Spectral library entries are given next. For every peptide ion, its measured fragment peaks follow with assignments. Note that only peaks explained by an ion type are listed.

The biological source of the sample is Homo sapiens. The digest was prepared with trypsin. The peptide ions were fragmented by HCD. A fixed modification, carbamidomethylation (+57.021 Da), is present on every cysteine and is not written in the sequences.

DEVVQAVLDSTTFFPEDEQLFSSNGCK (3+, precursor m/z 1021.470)
217.082 / 225 [a2]
227.102 / 83 [internal PE]
228.134 / 254 [internal VQ]
229.119 / 71 [internal EV]
245.077 / 573 [b2]
299.172 / 72 [internal VQA]
327.200 / 75 [internal VVQ]
342.129 / 166 [internal PED]
344.146 / 487 [b3]
443.214 / 94 [b4]
565.239 / 150 [y5]
599.228 / 94 [internal PEDEQ]
625.280 / 84 [b6-NH3]
642.305 / 240 [b6]
652.270 / 416 [y6]
712.312 / 76 [internal PEDEQL]
723.362 / 69 [b7-H2O]
741.374 / 182 [b7]
755.824 / 209 [y13^2]
799.338 / 451 [y7]
829.364 / 77 [y14^2]
854.457 / 78 [b8]
912.427 / 226 [y8]
969.490 / 70 [b9]
1040.482 / 73 [y9]
1169.529 / 159 [y10]
1240.599 / 83 [b12-H2O]
1284.542 / 186 [y11]
1413.590 / 77 [y12]
1493.616 / 93 [y13-NH3]
1510.648 / 1000 [y13]
1657.717 / 274 [y14]
Confidence in the match: 99%